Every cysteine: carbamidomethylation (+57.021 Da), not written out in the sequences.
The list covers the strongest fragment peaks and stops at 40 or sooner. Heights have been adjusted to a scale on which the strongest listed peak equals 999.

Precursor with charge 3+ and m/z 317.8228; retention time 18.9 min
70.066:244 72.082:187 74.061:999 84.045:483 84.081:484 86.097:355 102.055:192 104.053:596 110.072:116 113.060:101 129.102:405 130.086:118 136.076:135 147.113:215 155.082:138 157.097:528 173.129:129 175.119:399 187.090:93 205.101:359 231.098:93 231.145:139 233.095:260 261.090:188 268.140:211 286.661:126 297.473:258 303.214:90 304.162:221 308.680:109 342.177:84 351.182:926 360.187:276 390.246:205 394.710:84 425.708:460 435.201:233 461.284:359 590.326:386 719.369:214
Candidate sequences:
1) TMEEASKR (fairly confident, 90%)
Modified residues: none; Molecular formula: C37H66N12O15S; Error: -2.7 ppm; From protein: Glycylpeptide N-tetradecanoyltransferase 1 (NMT1, P30419); Protein positions: 108-115; Species: Homo sapiens; Neutral mass: 950.447 Da
Identified fragments: y_1 175.119 | y_2 303.214 | y_3 390.246 | y_4 461.284 | y_4²⁺ 231.145 | y_5 590.326 | y_6 719.369 | y_6²⁺ 360.187 | y_7²⁺ 425.708 | b_2 233.095 | y_5-H2O²⁺ 286.661 | y_6-H2O²⁺ 351.182 | a_1 74.061 | a_2 205.101 | internal ME 261.090 | imm E-H2O 84.045 | imm K-NH3 84.081 | imm E 102.055 | imm M 104.053

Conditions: Sample from Homo sapiens. Conditions of this sample: material: glioblastoma cell line cells. Frag. method: HCD.